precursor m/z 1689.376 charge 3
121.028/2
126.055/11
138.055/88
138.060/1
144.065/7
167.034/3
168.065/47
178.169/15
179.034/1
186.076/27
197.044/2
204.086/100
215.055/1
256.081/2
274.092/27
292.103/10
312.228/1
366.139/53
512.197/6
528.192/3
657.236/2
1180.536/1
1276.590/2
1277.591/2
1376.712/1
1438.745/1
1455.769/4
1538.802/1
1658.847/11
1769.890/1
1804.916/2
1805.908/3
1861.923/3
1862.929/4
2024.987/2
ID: not identified
Precursor neutral mass: 5065.106 Da

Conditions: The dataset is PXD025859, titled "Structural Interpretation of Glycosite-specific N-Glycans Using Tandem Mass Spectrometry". Sample details: organism: Mus musculus; material: brain; treatment: untreated; extract: C18 desalting, MAX then HILIC glycopeptide enrichment. Peptides were generated by digestion with trypsin. The measurements used Orbitrap Fusion Lumos as the mass spectrometer and HCD for fragmentation.